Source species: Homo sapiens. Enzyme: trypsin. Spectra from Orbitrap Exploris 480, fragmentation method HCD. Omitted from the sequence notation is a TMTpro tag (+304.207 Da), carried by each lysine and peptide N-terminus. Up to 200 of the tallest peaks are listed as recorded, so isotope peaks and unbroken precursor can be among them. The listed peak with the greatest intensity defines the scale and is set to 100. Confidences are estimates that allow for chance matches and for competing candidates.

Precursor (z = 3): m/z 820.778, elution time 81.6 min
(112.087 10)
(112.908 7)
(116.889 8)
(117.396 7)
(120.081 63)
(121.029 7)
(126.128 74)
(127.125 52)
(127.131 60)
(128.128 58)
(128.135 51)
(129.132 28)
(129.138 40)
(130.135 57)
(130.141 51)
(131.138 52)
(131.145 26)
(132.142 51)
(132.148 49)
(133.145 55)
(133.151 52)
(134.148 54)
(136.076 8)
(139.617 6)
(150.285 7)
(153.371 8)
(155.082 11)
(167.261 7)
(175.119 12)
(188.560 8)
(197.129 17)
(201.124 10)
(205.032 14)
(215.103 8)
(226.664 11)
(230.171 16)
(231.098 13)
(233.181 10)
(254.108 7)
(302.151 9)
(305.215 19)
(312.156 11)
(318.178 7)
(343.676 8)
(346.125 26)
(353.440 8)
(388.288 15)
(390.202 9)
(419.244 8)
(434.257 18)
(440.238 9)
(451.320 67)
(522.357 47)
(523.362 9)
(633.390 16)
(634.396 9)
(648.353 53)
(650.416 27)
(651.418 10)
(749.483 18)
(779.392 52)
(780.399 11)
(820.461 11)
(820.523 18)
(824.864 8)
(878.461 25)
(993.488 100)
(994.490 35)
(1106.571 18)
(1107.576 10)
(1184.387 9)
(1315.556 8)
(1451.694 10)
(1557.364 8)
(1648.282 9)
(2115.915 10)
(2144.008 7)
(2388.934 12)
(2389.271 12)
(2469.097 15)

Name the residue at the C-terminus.
Lysine [K].

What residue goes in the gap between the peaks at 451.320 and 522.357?
The residue matching the gap of 71.037 is alanine (A), residue mass 71.037.

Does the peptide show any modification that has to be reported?
No, none.

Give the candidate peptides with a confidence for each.
EVDMVDITEDFLVQAK
Confidence in the match: 99%

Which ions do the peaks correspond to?
  120.081 F immonium
  126.128 reporter
  127.125 reporter
  127.131 reporter
  128.128 reporter
  128.135 reporter
  129.132 reporter
  129.138 reporter
  130.135 reporter
  130.141 reporter
  131.138 reporter
  131.145 reporter
  132.142 reporter
  132.148 reporter
  133.145 reporter
  133.151 reporter
  134.148 reporter
  215.103 int VD
  231.098 int TE
  305.215 tag ion
  346.125 int TED
  434.257 b1
  451.320 y1
  522.357 y2
  523.362 y2 isotope
  633.390 y3-NH3
  634.396 y3-NH3 isotope
  648.353 b3
  650.416 y3
  651.418 y3 isotope
  749.483 y4
  779.392 b4
  780.399 b4 isotope
  878.461 b5
  993.488 b6
  994.490 b6 isotope
  1106.571 b7
  1107.576 b7 isotope
  1451.694 b10